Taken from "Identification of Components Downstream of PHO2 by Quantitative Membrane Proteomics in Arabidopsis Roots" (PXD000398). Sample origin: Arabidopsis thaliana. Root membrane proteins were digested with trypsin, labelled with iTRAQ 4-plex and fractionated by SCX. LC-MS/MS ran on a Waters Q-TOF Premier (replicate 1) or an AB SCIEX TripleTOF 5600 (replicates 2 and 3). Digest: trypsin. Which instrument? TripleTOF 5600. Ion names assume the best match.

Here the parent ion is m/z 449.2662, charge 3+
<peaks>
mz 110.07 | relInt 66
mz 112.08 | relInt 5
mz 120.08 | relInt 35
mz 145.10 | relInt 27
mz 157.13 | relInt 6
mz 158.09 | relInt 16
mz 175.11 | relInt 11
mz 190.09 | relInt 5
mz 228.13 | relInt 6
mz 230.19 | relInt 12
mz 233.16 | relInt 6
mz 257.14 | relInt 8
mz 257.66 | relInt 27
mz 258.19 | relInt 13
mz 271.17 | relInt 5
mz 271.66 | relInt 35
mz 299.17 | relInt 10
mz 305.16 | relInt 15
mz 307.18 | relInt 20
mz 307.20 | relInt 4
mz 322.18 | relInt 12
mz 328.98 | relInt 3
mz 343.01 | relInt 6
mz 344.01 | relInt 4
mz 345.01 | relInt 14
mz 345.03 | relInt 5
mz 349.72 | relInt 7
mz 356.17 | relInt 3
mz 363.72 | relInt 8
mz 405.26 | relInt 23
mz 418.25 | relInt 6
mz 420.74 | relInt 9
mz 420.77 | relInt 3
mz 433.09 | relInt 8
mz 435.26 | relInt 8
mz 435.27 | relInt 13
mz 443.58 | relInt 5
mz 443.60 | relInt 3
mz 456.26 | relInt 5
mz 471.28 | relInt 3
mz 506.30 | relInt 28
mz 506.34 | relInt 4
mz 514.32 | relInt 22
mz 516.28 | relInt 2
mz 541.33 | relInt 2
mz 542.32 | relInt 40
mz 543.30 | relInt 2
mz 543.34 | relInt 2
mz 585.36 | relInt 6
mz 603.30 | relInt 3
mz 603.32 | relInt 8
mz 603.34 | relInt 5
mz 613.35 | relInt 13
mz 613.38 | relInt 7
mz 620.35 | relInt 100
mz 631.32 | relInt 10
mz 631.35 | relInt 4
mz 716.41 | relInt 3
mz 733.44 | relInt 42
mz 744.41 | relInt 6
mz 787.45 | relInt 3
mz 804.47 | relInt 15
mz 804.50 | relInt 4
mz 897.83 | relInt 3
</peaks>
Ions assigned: y5+ (620.35), y6+ (733.44), b3+ (542.32), b3++ (271.66), y4+ (506.30), b2+ (405.26), a3+ (514.32), b4++ (307.18), y2-NH3+ (305.16), y7+ (804.47), y3+ (435.27), b4+ (613.35), b1+ (258.19), a1+ (230.19), y2+ (322.18), internal ALN (299.17), b6++ (420.74), y5-NH3+ (603.32), b5++ (363.72), a4+ (585.36), y3-NH3+ (418.25), precursor-NH3+++ (443.58), b7++ (456.26), y6-NH3+ (716.41), y8++ (471.28), internal FHA (356.17), y7-NH3+ (787.45)
Shortlist: {"[+144.1021]-IFHALNALFR": "near certain, 99%"}
PTMs: an iTRAQ 4-plex tag on the N-terminus
Monoisotopic mass: 1344.7788 Da
Precursor mass error: -1.5 ppm
Share of listed intensity explained: 58%
Bond coverage: 8 of 9
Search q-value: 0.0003
Precursor neutral mass: 1344.777 Da
Residues whose order the peaks leave open: F9-R10